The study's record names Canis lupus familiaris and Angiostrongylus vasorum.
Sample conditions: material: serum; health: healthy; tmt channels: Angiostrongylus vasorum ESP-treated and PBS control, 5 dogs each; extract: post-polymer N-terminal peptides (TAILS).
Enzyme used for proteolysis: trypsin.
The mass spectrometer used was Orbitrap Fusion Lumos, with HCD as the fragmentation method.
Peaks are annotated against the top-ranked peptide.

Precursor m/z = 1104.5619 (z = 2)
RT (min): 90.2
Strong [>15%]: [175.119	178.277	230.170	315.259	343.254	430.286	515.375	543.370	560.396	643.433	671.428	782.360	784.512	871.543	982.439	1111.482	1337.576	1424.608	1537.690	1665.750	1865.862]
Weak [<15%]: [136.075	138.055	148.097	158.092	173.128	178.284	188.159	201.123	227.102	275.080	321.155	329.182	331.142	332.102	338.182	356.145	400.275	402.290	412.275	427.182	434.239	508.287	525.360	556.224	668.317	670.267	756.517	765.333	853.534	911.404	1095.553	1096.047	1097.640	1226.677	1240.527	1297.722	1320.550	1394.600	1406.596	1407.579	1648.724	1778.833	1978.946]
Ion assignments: {"immonium Y": 136.075, "y1-NH3": 158.092, "int SL-CO": 173.128, "y1": 175.119, "int SL": 201.123, "int PE": 227.102, "cleaved tag": 230.170, "int NC[Carbamidomethyl]": 275.080, "a1": 315.259, "y2-NH3": 321.155, "int SLQ": 329.182, "int C[Carbamidomethyl]GL": 331.142, "int NC[Carbamidomethyl]G": 332.102, "y2": 338.182, "b1": 343.254, "int PEE": 356.145, "a2": 402.290, "b2-H2O": 412.275, "int PEEA": 427.182, "b2": 430.286, "y3-NH3": 434.239, "y4": 508.287, "a3": 515.375, "b3-H2O": 525.360, "b3": 543.370, "int PEEAE": 556.224, "a4": 643.433, "y5": 668.317, "int PEEAEN": 670.267, "b4": 671.428, "a5": 756.517, "y6-NH3": 765.333, "y6": 782.360, "b5": 784.512, "b6-H2O": 853.534, "b6": 871.543, "y7": 911.404, "y8": 982.439, "prec-H2O^2": 1095.553, "prec-NH3^2": 1096.047, "b8": 1097.640, "y9": 1111.482, "b9": 1226.677, "y10": 1240.527, "b10": 1297.722, "y11-NH3": 1320.550, "y11": 1337.576, "y12-H2O": 1406.596, "y12-NH3": 1407.579, "y12": 1424.608, "y13": 1537.690, "y14-NH3": 1648.724, "y14": 1665.750, "y15": 1778.833, "y16": 1865.862}
Putative peptide: [TMT6plex]-LSLQISPEEAENC[Carbamidomethyl]GLYR, firm
Mods: a TMT 6/10/11-plex tag on the N-terminus and carbamidomethylation on C13
Molecular formula: C92[13C]4H155N24[15N]O32S
Monoisotopic mass: 2207.1095 Da
Intensity explained: 92%
Bonds covered: 15 of 16
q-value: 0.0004
Precursor neutral mass: 2207.109 Da
Cleavage: one end was not made by the enzyme